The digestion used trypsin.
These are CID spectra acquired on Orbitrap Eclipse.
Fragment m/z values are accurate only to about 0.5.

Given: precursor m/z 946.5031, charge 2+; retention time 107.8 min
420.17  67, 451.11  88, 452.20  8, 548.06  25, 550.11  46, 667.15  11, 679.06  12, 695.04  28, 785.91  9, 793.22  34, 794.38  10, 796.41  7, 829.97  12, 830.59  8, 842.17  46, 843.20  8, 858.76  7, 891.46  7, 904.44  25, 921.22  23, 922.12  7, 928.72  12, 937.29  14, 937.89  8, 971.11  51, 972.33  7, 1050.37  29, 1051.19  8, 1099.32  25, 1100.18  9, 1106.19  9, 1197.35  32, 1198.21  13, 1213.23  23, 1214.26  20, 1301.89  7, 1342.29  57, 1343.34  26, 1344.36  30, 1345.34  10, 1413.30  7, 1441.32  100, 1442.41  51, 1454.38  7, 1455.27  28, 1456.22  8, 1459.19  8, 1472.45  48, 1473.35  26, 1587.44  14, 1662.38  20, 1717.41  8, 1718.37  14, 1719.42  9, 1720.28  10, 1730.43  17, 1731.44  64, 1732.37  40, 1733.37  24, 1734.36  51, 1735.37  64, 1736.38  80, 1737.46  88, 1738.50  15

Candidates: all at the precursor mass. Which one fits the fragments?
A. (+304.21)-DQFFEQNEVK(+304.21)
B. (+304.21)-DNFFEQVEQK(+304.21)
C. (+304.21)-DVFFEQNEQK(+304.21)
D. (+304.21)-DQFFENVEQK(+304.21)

The peptide is (+304.21)-DQFFEQNEVK(+304.21) (A).

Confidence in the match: 0.99
Fragment matches: y1 +K(+304.21) 451.11, y2 +V 550.11, y3 +E 679.06, y4 +N 793.22, y5 +Q 921.22, y6 +E 1050.37, y7 +F 1197.35, y8 +F 1344.36, y9 +Q 1472.45, b1 +(+304.21)-D 420.17, b2 +Q 548.06, b3 +F 695.04, b4 +F 842.17, b5 +E 971.11, b6 +Q 1099.32, b7 +N 1213.23, b8 +E 1342.29, b9 +V 1441.32, y9-H2O 1454.38, a3 667.15, a9 1413.30, p-H2O 2+ 937.29, y1 13C 452.20, y4 13C 794.38, b4 13C 843.20, y5 13C 922.12, y6 13C 1051.19, b6 13C 1100.18, y7 13C 1198.21, b7 13C 1214.26, b8 13C 1343.34, y8 13C 1345.34, b9 13C 1442.41, y9 13C 1473.35